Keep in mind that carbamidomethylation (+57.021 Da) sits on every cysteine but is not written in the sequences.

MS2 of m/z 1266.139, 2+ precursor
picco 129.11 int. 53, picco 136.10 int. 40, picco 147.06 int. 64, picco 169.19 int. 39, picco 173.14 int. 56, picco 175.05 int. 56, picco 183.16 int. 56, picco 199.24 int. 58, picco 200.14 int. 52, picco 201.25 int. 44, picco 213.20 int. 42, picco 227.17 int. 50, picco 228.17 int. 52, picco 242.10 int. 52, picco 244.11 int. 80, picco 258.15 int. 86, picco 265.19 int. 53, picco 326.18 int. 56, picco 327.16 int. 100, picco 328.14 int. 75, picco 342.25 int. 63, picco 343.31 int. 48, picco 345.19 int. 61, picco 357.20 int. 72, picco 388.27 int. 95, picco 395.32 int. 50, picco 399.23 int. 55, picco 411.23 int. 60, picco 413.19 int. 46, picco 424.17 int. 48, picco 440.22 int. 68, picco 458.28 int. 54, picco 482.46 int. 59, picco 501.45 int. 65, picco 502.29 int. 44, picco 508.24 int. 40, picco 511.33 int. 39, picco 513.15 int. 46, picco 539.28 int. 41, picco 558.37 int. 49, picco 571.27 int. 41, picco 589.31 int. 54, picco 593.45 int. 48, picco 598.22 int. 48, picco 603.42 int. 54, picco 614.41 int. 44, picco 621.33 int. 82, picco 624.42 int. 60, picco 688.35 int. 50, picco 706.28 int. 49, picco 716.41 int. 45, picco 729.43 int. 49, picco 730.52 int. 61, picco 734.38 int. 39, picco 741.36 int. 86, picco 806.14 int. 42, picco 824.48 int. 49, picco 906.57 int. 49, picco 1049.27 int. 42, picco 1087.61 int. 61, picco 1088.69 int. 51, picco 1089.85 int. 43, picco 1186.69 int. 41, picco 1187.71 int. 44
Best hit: LIDGATYLFTNDYEWDLLLQK 99%
Mods: none
Formula: C119H175N25O36
Calculated mass: 2530.2632 Da
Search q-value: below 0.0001
Measured neutral mass: 2530.263 Da
Residues the ladder does not order: A5-T6, L8-W15, L19-Q20
Peaks accounted for:
picco 129.11 int. 53 y1-18, picco 136.10 int. 40 imm. Y, picco 147.06 int. 64 y1, picco 169.19 int. 39 ?, picco 173.14 int. 56 ?, picco 175.05 int. 56 ?, picco 183.16 int. 56 ?, picco 199.24 int. 58 a2, picco 200.14 int. 52 ?, picco 201.25 int. 44 ?, picco 213.20 int. 42 ?, picco 227.17 int. 50 b2, picco 228.17 int. 52 ?, picco 242.10 int. 52 ?, picco 244.11 int. 80 ?, picco 258.15 int. 86 ?, picco 265.19 int. 53 ?, picco 326.18 int. 56 ?, picco 327.16 int. 100 ?, picco 328.14 int. 75 ?, picco 342.25 int. 63 b3, picco 343.31 int. 48 ?, picco 345.19 int. 61 ?, picco 357.20 int. 72 ?, picco 388.27 int. 95 y3, picco 395.32 int. 50 ?, picco 399.23 int. 55 b4, picco 411.23 int. 60 ?, picco 413.19 int. 46 ?, picco 424.17 int. 48 ?, picco 440.22 int. 68 ?, picco 458.28 int. 54 ?, picco 482.46 int. 59 ?, picco 501.45 int. 65 y4, picco 502.29 int. 44 ?, picco 508.24 int. 40 ?, picco 511.33 int. 39 ?, picco 513.15 int. 46 ?, picco 539.28 int. 41 ?, picco 558.37 int. 49 ?, picco 571.27 int. 41 b6, picco 589.31 int. 54 ?, picco 593.45 int. 48 ?, picco 598.22 int. 48 ?, picco 603.42 int. 54 ?, picco 614.41 int. 44 y5, picco 621.33 int. 82 ?, picco 624.42 int. 60 ?, picco 688.35 int. 50 ?, picco 706.28 int. 49 ?, picco 716.41 int. 45 b7-18, picco 729.43 int. 49 y6, picco 730.52 int. 61 ?, picco 734.38 int. 39 b7, picco 741.36 int. 86 ?, picco 806.14 int. 42 ?, picco 824.48 int. 49 ?, picco 906.57 int. 49 ?, picco 1049.27 int. 42 ?, picco 1087.61 int. 61 ?, picco 1088.69 int. 51 ?, picco 1089.85 int. 43 ?, picco 1186.69 int. 41 ?, picco 1187.71 int. 44 ?

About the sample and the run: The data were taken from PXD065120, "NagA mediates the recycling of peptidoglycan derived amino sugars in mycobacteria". The sample was prepared from Mycolicibacterium smegmatis. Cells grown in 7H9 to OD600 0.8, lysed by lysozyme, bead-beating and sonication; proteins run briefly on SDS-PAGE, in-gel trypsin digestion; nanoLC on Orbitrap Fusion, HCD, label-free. Sample details: material: whole cells; medium: Middlebrook 7H9; time: mid-exponential phase (OD600 0.8); genotype: wild type. The digestion used trypsin. Instrument | Orbitrap Fusion. Fragment m/z values are accurate only to about 0.5.